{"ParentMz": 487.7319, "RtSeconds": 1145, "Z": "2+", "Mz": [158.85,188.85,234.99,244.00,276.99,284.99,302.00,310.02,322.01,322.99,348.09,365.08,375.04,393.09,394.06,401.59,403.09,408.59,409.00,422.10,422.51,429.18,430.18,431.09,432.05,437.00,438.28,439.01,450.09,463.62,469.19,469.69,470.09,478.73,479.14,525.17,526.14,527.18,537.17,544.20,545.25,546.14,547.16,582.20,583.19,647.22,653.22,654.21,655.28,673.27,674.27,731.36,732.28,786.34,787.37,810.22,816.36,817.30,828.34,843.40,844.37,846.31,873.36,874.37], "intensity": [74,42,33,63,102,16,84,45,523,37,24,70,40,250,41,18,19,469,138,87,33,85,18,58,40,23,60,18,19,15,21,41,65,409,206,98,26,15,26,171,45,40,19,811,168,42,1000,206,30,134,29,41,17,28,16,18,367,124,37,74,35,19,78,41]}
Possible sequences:
1. TGYAGSGAYK (high)
Modified residues: none
Molecular formula: C43H63N11O15
Mass error: -1.3 ppm
Matched intensity: 73%
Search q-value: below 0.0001
Peak labels:
  158.85 b2
  310.02 y2
  322.01 b3
  365.08 a4
  375.04 b4-H2O
  393.09 b4
  394.06 b4 isotope
  408.59 y8 2+
  422.10 a5
  438.28 y4
  450.09 b5
  478.73 p-H2O 2+
  525.17 y5
  526.14 y5 isotope
  537.17 b6
  582.20 y6
  583.19 y6 isotope
  647.22 b8-H2O
  653.22 y7
  654.21 y7 isotope
  810.22 b9-H2O
  816.36 y8
  817.30 y8 isotope
  828.34 b9
  873.36 y9
  874.37 y9 isotope

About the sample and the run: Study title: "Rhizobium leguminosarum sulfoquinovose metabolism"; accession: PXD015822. The sample material stems from Rhizobium cf. leguminosarum. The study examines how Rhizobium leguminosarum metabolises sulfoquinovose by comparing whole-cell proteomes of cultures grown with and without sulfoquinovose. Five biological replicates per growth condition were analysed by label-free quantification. The protease here was trypsin. The spectra come from LTQ Orbitrap Elite, and fragmentation was by CID. The fragment scans are low resolution (about ±0.5 m/z).